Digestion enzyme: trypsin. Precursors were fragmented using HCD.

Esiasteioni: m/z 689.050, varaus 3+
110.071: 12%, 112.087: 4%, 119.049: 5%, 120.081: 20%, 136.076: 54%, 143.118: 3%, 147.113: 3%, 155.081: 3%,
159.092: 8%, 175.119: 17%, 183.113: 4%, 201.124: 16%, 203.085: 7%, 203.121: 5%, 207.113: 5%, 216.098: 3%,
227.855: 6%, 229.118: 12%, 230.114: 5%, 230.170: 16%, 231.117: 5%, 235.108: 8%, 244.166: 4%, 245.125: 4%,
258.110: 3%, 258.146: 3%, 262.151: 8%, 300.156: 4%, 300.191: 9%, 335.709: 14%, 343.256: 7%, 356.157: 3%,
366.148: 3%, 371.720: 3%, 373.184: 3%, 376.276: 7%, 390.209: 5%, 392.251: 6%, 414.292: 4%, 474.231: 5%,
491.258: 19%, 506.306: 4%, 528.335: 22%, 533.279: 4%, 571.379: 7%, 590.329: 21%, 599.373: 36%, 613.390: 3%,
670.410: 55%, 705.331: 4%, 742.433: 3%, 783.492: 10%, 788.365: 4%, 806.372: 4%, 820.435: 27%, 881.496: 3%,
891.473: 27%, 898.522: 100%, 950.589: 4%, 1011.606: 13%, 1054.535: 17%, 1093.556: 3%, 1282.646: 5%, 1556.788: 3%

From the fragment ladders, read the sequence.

With m/z 689.050 and charge 3+, the precursor has a neutral mass of 2064.128 Da.

y series, C-terminal end first, starting from the mass of water plus a proton (19.018):
y1 175.119: +156.101 = R
y2 262.151: +87.032 = S
y3 390.209: +128.058 = Q
y4 491.258: +101.049 = T
y5 590.329: +99.071 = V
y7 820.435: +230.106 = tentatively E + T, or M + V, order unknown
y8 891.473: +71.038 = A
y9 1054.535: +163.062 = Y
y11 1282.646: +228.111 = tentatively D + L/I, or E + V, or M + P, order unknown
Mass difference, last y ion to MH+: 782.49 = a stretch of undetermined residues

From the N-terminus, the b series, with one proton (1.007) as its origin:
b1 343.256: +342.249 = L/I with the terminal +229.16
b2 414.292: +71.036 = A
b3 528.335: +114.043 = N
b4 599.373: +71.038 = A
b5 670.410: +71.037 = A
b6 783.492: +113.082 = L/I
b7 898.522: +115.030 = D
b8 1011.606: +113.084 = L/I

From these steps alone: [+229.1629]-LANAALDLYA<230.106>VTQSR. L stands for leucine or isoleucine, which have the same mass.

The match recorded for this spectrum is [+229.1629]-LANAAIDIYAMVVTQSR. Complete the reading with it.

Gap 230.106 -> MV (230.109)
Whole peptide: calculated 2064.124 Da, measured 2064.128.

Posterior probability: 99%
Interpreted peaks:
b7: 898.522
b5: 670.410
imm. Y: 136.076
b4: 599.373
y7: 820.435
y8: 891.473
b3: 528.335
y5: 590.329
y4: 491.258
y9: 1054.535
y1: 175.119
int VT: 201.124
tag ion: 230.170
b8: 1011.606
int ID: 229.118
b6: 783.492
int VVT: 300.191
y2: 262.151
int YA: 235.108
int AM: 203.085
b1: 343.256
a4: 571.379
y4-NH3: 474.231
y11: 1282.646
int MV: 231.117
int YA-CO: 207.113
y3: 390.209
int TQ: 230.114
int MV-CO: 203.121
y2-NH3: 245.125
imm. R-NH3: 112.087
b2: 414.292
int AID: 300.156
int VT-H2O: 183.113
int QS: 216.098
b7-NH3: 881.496
int YAM: 366.148
y3-NH3: 373.184